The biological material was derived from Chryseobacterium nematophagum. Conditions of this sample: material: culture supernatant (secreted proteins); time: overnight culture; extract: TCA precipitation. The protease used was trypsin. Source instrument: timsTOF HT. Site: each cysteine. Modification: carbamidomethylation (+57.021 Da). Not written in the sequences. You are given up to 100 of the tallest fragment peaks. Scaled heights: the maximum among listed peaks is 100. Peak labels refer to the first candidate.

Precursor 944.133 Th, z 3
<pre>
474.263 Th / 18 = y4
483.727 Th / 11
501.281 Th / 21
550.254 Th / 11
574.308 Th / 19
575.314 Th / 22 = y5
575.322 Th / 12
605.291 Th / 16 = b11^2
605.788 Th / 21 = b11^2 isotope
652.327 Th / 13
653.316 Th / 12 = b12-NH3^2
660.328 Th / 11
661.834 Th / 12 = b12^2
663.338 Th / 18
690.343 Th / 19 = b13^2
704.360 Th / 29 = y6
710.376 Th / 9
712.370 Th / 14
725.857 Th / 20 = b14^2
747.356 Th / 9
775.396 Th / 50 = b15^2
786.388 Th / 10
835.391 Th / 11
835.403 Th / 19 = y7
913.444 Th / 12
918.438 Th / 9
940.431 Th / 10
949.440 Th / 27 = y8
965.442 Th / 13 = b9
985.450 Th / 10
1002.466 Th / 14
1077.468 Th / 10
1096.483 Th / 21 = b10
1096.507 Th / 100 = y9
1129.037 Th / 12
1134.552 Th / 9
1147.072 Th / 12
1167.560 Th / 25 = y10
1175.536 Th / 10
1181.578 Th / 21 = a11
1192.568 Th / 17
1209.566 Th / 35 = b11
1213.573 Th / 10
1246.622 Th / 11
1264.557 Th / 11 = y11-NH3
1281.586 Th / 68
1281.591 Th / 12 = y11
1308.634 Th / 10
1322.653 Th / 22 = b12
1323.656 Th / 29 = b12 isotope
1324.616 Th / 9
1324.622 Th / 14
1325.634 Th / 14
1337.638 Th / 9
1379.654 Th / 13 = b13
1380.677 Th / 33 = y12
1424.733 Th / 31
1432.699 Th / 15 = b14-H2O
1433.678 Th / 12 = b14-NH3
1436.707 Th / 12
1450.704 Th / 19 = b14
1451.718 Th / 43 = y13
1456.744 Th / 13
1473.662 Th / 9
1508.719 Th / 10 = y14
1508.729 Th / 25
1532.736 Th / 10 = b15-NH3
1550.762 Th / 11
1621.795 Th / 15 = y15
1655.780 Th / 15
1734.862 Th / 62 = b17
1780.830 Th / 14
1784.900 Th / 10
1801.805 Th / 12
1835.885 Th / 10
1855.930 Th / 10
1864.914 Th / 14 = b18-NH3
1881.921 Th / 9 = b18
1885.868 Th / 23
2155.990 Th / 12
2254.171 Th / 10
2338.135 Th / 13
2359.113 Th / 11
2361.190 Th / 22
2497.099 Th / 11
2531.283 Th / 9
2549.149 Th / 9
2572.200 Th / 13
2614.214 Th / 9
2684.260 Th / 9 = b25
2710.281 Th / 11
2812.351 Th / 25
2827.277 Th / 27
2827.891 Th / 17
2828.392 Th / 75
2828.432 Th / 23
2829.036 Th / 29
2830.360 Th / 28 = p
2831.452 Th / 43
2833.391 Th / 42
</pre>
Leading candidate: GHLDNISNNMLIGAVNAFNMETNNVK, near certain, 99%
Modifications: none
Calculated mass: 2829.3538 Da
Order not shown by the fragments: G1-N9, N23-V25